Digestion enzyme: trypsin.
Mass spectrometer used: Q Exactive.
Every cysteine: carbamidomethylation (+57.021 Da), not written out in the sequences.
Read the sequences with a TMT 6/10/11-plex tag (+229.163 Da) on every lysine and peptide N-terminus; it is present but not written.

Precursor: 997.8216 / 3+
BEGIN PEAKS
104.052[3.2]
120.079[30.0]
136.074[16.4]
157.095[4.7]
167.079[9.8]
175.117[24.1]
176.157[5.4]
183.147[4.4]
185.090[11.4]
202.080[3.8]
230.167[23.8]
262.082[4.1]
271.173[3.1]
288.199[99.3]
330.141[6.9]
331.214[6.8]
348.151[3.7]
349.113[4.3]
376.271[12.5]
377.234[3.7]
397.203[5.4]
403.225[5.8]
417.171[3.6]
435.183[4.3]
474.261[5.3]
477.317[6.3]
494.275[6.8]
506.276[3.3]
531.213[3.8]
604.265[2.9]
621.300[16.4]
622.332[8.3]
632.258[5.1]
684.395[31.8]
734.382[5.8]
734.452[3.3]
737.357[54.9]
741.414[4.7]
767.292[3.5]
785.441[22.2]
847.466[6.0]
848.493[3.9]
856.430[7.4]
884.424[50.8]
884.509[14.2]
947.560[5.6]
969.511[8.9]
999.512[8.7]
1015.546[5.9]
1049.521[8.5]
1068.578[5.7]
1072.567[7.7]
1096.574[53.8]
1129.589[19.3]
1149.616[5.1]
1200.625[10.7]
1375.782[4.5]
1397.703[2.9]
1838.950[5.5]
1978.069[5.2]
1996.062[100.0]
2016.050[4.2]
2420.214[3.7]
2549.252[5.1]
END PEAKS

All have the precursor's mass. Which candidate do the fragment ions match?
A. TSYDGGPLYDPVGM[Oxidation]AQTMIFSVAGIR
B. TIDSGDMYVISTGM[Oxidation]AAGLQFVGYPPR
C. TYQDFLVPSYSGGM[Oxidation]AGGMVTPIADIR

C, peptide TYQDFLVPSYSGGM[Oxidation]AGGMVTPIADIR. Series b and y, matched ions: 3 for A, 2 for B and 17 for C.

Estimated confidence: 99%
Peak labels: {"104.052": "imm(M)", "120.079": "imm(F)", "136.074": "imm(Y)", "157.095": "internal PS-CO", "167.079": "internal PS-H2O", "175.117": "y1", "185.090": "internal PS", "202.080": "internal SGG", "230.167": "tag ion", "262.082": "internal GGM[Oxidation]", "271.173": "y2-NH3", "288.199": "y2", "330.141": "internal PSY-H2O", "331.214": "b1", "348.151": "internal PSY", "349.113": "internal SGGM[Oxidation]", "397.203": "internal PIAD", "403.225": "y3", "435.183": "internal PSYS", "474.261": "y4", "494.275": "b2", "622.332": "b3", "684.395": "y6", "737.357": "b4", "785.441": "y7", "856.430": "a5", "884.424": "b5", "884.509": "y8", "1015.546": "y9", "1068.578": "a7", "1072.567": "y10", "1096.574": "b7", "1129.589": "y11", "1200.625": "y12", "1397.703": "y15-CH4SO"}